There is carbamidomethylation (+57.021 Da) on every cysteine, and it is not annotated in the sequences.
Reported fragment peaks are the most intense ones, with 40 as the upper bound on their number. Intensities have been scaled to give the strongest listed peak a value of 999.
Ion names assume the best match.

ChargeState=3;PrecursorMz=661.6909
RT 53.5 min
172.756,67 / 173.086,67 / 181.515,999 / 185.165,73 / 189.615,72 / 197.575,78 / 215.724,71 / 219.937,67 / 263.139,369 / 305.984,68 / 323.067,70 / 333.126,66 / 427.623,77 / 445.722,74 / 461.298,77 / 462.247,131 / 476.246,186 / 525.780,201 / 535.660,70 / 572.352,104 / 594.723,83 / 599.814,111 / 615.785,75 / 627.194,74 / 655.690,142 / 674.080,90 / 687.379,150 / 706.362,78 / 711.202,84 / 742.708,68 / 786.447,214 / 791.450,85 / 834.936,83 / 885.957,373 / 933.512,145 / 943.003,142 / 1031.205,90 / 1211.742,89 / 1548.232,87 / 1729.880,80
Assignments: {"y15(2+)": 885.957, "y7": 786.447, "b9(2+)": 525.780, "b8(2+)": 476.246, "y6": 687.379, "y8": 933.512, "parent-H2O(3+)": 655.690, "y5": 572.352, "b7": 791.450, "b12(2+)": 706.362, "a2": 185.165}
Hits:
1) VLGDRLHCVFVDNGLLR (confidence 90%)
Mods: only the fixed ones
Chemical formula: C87H143N27O24S
Theoretical neutral mass: 1982.0520 Da
Cleavages seen: 7 of 16
Observed mass: 1982.051 Da
Residues the ladder does not order: V1-L2, G3-H7, N13-R17

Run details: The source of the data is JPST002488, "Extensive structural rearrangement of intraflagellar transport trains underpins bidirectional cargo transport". Organism of origin: Chlamydomonas reinhardtii. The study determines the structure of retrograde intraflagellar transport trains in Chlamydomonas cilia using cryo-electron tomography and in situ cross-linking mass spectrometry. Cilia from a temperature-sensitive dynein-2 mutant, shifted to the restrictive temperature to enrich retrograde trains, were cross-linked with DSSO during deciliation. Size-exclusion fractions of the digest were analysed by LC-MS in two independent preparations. Conditions of this sample: strain: CC-4422 (dhc1b-3, mt+); genotype: dhc1b-3 temperature-sensitive dynein-2 heavy chain mutant; material: cilia; treatment: 34 °C for 10 hours, in situ DSSO cross-linking; medium: Tris-acetate-phosphate (TAP); extract: DSSO cross-linked peptides, size exclusion chromatography fraction; fraction: SEC C4. The protease used was trypsin. MS instrument: Orbitrap Eclipse.